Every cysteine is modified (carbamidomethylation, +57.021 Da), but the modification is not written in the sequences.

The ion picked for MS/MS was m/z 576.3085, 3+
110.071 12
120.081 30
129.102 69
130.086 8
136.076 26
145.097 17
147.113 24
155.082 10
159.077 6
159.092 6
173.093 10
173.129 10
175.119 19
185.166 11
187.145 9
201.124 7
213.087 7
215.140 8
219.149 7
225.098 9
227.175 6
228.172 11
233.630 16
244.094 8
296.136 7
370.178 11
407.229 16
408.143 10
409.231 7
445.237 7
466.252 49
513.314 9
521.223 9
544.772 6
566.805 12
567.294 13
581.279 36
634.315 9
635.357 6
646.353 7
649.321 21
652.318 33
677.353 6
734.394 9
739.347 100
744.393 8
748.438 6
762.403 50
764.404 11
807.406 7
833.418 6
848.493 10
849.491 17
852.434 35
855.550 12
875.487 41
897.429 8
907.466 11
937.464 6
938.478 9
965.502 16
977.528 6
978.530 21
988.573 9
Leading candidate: LKEDYILLSADGPHR
Estimated probability: 99%
Alternatives: n/a
Calculated mass: 1725.9050 Da; Mass error: -0.8 ppm; Bonds covered: 9 of 14; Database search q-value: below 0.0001
Peak labels:
- Imm-H, 110.071
- Imm-Y, 136.076
- int GP, 155.082
- int SA, 159.077
- int LS-CO, 173.129
- y1+, 175.119
- int LS, 201.124
- int IL, 227.175
- y4++, 233.630
- int ADG, 244.094
- y7++, 370.178
- int EDY, 408.143
- y3+, 409.231
- y4+, 466.252
- int EDYI, 521.223
- y5+, 581.279
- b5+, 649.321
- y6+, 652.318
- y7+, 739.347
- b6-H2O+, 744.393
- b6+, 762.403
- y8+, 852.434
- b7+, 875.487
- b8+, 988.573

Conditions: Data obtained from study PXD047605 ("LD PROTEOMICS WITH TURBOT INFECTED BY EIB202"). The biological source of the sample is Scophthalmus maximus. Protease: trypsin. Instrument and fragmentation method: Q Exactive HF, HCD.